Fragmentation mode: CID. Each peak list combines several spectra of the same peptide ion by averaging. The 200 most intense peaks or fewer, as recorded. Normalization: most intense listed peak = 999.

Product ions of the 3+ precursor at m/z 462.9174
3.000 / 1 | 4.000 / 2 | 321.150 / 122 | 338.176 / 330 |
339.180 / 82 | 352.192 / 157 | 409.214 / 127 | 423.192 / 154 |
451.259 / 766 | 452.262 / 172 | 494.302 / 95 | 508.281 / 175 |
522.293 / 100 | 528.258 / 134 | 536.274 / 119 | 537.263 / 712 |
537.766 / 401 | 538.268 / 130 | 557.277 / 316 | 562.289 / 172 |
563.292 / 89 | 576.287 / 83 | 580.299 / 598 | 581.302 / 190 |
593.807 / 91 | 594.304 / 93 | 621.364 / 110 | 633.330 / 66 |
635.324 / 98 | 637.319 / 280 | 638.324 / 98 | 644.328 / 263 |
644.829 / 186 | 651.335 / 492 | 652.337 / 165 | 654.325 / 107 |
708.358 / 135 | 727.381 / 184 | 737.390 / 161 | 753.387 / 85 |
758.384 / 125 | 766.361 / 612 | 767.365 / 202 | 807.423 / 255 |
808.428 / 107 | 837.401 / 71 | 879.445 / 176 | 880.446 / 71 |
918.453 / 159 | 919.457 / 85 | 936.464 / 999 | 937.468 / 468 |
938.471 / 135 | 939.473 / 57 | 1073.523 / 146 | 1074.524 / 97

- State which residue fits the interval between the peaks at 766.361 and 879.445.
  For a gap of 113.084, the match is leucine or isoleucine (L/I), with residue mass 113.084.

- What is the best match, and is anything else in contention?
  VTLHGIDAEIYR (confident, 99%)

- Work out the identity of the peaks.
  338.176: y2, 580.299: y4, 651.335: y5, 766.361: y6, 879.445: y7, 1073.523: y9, 537.263: y9++, 593.807: y10++, 644.328: y11++, 451.259: b4, 508.281: b5, 621.364: b6, 807.423: b8, 936.464: b9, 321.150: y2-NH3, 562.289: y4-H2O, 633.330: y5-H2O, 528.258: y9-H2O++, 635.324: y11-H2O++, 918.453: b9-H2O, 352.192: int TLH, 409.214: int TLHG, 423.192: int HGID, 339.180: y2 13C, 452.262: b4 13C, 537.766: y9++ 13C, 538.268: y9++ 13C2, 563.292: y4-H2O 13C, 581.302: y4 13C, 594.304: y10++ 13C, 644.829: y11++ 13C, 652.337: y5 13C, 767.365: y6 13C, 808.428: b8 13C, 880.446: y7 13C, 919.457: b9-H2O 13C, 937.468: b9 13C, 938.471: b9 13C2, 939.473: b9 13C3, 1074.524: y9 13C